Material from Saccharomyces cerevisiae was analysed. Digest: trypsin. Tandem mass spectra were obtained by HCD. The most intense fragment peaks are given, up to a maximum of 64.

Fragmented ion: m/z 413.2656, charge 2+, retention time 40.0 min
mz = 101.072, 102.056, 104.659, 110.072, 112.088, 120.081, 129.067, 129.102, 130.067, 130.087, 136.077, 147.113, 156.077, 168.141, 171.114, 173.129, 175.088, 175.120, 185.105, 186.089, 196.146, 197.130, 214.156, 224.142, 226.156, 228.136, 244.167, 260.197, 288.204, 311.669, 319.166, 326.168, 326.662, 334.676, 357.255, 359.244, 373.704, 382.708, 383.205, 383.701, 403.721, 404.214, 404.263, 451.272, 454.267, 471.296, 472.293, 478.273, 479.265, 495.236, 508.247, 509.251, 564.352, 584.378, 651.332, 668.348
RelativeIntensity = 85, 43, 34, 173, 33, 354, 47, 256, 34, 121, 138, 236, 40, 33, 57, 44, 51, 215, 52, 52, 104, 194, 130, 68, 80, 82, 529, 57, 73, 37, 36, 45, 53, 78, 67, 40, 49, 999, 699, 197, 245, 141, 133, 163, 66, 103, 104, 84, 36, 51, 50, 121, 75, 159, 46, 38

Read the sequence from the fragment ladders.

The precursor ion at m/z 413.2656 carries charge 2+, so its neutral mass is 824.517 Da.

y-ion series, C-terminus onward, starting at 19.018 (water plus a proton):
y1 147.113: +128.095 = K
y2 244.167: +97.054 = P
y3 357.255: +113.088 = L/I
y4 471.296: +114.041 = N
y5 584.378: +113.082 = L/I
From: last y ion; to: whole peptide (MH+); difference: 241.15 = a gap that may be L/I + Q (this step gives no order)

So far the sequence reads (241.15 Da)LNLPK, with masses in place of the unread parts. L = Leu or Ile.

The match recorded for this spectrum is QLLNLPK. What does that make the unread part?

- QL: calculated 241.143, observed 241.15
The peptide's calculated mass is 824.512 Da.

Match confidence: 0.99
Assigned peaks: 101.072: a1 | 129.102: y1-H2O | 130.087: y1-NH3 | 147.113: y1 | 214.156: a2 | 224.142: b2-H2O | 226.156: y2-H2O | 244.167: y2 | 357.255: y3 | 404.263: parent-H2O^2+ | 451.272: b4-H2O | 454.267: y4-NH3 | 471.296: y4 | 564.352: b5-H2O | 584.378: y5